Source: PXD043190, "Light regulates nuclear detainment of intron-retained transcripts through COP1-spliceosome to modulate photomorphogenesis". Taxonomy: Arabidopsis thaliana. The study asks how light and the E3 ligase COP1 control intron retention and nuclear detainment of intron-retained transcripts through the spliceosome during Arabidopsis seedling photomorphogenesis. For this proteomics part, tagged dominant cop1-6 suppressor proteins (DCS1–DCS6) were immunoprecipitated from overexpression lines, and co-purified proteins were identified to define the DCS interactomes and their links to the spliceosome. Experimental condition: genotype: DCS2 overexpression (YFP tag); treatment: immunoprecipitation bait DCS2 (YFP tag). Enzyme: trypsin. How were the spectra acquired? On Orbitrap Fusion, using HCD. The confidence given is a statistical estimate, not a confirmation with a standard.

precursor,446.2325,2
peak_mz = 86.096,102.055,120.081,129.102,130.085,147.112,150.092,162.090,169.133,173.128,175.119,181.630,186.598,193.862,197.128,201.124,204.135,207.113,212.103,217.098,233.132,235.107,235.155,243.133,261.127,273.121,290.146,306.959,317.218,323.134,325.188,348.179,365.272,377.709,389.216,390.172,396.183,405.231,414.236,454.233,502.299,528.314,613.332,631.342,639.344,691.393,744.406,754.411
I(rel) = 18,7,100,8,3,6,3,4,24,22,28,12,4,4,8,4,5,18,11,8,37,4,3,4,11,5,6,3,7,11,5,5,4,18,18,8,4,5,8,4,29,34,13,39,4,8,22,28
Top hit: M(ox)LEIVDR (confident)
Mods: oxidation on M1; Molecular formula: C37H66N10O13S; Theoretical neutral mass: 890.4532 Da; Precursor error: -3.0 ppm; Share of listed intensity explained: 36%; Bond coverage: 5 of 6; Residues whose order the peaks leave open: M1-L2
Ions assigned: 631.342 y5, 233.132 a2, 502.299 y4, 175.119 y1, 389.216 y3, 86.096 Imm-L/I, 613.332 y5-H2O, 261.127 b2, 414.236 prec-CH4SO++, 197.128 b2-CH4SO, 390.172 b3, 102.055 Imm-E, 290.146 y2, 273.121 y2-NH3